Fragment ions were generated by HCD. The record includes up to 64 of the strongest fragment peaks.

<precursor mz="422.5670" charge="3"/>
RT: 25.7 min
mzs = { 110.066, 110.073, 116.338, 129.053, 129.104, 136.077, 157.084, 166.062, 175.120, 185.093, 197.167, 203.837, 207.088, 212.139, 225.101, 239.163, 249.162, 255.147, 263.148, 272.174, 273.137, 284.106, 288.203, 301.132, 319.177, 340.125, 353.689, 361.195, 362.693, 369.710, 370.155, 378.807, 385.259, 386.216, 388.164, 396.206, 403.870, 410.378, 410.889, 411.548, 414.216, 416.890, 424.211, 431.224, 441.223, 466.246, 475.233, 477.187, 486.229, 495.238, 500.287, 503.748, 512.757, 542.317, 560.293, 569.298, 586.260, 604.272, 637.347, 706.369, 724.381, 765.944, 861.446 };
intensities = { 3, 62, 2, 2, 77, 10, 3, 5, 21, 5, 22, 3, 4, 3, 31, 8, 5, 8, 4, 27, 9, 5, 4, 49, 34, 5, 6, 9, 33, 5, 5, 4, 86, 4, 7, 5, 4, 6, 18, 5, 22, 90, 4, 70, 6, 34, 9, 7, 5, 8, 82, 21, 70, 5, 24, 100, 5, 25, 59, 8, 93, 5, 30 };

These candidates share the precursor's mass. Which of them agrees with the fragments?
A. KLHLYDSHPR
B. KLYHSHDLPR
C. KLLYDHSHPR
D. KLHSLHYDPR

The answer is KLYHSHDLPR, option B.

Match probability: 0.99
Assignments: 569.298 is y9++ | 724.381 is y6 | 416.890 is prec-NH3+++ | 385.259 is y3 | 500.287 is y4 | 431.224 is y7++ | 512.757 is y8++ | 110.073 is imm H | 637.347 is y5 | 301.132 is YH internal | 319.177 is y5++ | 362.693 is y6++ | 225.101 is HS internal | 861.446 is y7 | 272.174 is y2 | 560.293 is y9-H2O++ | 414.216 is LYH internal | 175.120 is y1 | 503.748 is y8-H2O++ | 136.077 is imm Y | 273.137 is YH-CO internal | 706.369 is y6-H2O | 255.147 is y2-NH3 | 388.164 is YHS internal | 477.187 is HSHD internal | 353.689 is y6-H2O++ | 441.223 is b7++ | 370.155 is YHS-H2O internal | 542.317 is b4 | 340.125 is SHD internal | 263.148 is b4-NH3++ | 207.088 is HS-H2O internal